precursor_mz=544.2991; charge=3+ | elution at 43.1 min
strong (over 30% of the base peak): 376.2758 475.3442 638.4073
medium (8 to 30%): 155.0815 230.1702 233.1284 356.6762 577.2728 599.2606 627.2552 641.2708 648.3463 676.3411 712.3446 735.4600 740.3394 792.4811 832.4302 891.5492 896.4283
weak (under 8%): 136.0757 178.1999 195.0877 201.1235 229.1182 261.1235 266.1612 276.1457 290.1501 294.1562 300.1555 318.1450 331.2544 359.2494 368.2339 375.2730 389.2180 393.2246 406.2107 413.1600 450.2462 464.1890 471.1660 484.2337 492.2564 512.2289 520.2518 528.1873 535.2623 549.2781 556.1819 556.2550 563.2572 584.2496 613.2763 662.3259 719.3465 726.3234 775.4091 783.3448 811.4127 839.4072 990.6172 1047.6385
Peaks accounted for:
376.2758: y1
475.3442: y2
638.4073: y3
792.4811: y5
641.2708: b6
740.3394: b7
233.1284: internal PY-CO
896.4283: b9
712.3446: a7
735.4600: y4
577.2728: b6-CH4SO
230.1702: tag ion
676.3411: b7-CH4SO
155.0815: internal GP
891.5492: y6
832.4302: b9-CH4SO
839.4072: b8
136.0757: immonium Y
261.1235: internal PY
318.1450: internal GPY
556.2550: a5
229.1182: b2
368.2339: y4 2+
775.4091: b8-CH4SO
195.0877: internal HG
294.1562: internal HGV
584.2496: b5
1047.6385: y8
300.1555: b3
613.2763: a6
413.1600: internal AM(ox)HG
201.1235: a2
520.2518: b5-CH4SO
811.4127: a8
471.1660: internal DAM(ox)H
393.2246: internal HGVV
990.6172: y7
359.2494: y1-NH3
Proposed sequence: IDAM(ox)HGVVGPYVK(tmt) [highly likely]
Molecular formula: C71[13C]4H120N17[15N]O20S; Calculated mass: 1629.8752 Da; Mass error: +0.2 ppm; Share of listed intensity explained: 83%; Observed mass: 1629.875 Da; Order not shown by the fragments: I1-D2, M4-H5

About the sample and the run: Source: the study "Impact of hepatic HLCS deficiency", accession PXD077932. Organism(s): Mus musculus. Recorded for this sample: run type: fraction series; material: liver; genotype: Hlcs floxed; time: 24 h fasted; tmt mix: eGFP-injected control and iCre-injected Hlcs liver knockout; fraction: 15. Digestion enzyme: trypsin. Note that the data were acquired on Orbitrap Fusion Lumos with HCD fragmentation.